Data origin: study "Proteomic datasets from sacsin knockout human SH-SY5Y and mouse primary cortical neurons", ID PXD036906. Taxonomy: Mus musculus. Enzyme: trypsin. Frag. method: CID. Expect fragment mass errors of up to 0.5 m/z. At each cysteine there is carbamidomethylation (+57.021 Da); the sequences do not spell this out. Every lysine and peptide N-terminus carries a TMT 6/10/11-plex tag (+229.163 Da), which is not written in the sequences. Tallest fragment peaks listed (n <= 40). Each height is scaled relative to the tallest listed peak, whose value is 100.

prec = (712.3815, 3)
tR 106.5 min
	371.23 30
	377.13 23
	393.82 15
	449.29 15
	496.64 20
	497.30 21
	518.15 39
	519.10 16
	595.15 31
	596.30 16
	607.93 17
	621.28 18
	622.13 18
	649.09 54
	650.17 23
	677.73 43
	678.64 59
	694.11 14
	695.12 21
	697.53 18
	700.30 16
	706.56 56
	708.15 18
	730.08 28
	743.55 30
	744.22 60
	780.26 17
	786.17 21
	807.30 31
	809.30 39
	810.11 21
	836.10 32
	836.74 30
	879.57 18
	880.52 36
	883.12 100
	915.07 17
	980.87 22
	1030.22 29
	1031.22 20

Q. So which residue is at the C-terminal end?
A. R (arginine).

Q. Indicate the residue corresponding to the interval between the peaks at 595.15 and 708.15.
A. The peaks are 113.00 apart, matching leucine or isoleucine (L/I) with residue mass 113.08.

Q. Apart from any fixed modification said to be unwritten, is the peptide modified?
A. None to report.

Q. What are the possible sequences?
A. FFALVNALDEHMFPVR, probability 99%

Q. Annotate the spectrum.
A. y3+ +PVR at 371.23, y4+ +F at 518.15, y5+ +M at 649.09, y6+ +H at 786.17, y6++ at 393.82, y7+ +E at 915.07, y8+ +D at 1030.22, y10++ +AL at 607.93, b1+ +F at 377.13, b3+ +FA at 595.15, b4+ +L at 708.15, b5+ +V at 807.30, b11++ at 744.22, b12++ +M at 809.30, b13++ +F at 883.12, b15++ +PV at 980.87, precursor-H2O+++ at 706.56, y4+ M+1 at 519.10, b3+ M+1 at 596.30, y5+ M+1 at 650.17, y8+ M+1 at 1031.22

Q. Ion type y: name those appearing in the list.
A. y3, y4, y5, y6, y7, y8 and y10.

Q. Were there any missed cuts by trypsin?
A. No missed sites.

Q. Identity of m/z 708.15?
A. m/z 708.15: b4+, the first 4 residues (FFAL), charge 1+.